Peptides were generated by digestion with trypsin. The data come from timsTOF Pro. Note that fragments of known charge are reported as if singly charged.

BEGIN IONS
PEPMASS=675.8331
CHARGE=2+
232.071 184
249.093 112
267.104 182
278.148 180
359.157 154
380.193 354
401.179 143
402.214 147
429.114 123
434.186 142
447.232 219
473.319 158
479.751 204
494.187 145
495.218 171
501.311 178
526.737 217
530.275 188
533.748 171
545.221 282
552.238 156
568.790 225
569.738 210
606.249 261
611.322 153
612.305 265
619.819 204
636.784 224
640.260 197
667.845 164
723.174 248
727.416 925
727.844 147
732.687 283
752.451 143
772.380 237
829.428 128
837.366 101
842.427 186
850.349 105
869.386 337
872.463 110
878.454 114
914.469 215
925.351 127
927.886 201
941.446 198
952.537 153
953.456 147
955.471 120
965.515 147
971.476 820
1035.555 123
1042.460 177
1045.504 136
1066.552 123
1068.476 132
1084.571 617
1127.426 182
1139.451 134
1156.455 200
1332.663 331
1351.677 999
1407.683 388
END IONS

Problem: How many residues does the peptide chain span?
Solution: The peptide is 11 residues long.

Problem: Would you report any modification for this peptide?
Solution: No modification to report.

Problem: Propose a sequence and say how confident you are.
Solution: {"EHIEDPEQVVR": 0.99}

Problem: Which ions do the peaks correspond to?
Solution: 501.311 y4 | 727.416 y6 | 842.427 y7 | 971.476 y8 | 1084.571 y9 | 611.322 y10^2 | 267.104 b2 | 380.193 b3 | 850.349 b7 | 953.456 y8-H2O | 1066.552 y9-H2O | 249.093 b2-H2O | 606.249 b5-H2O | 495.218 int. HIED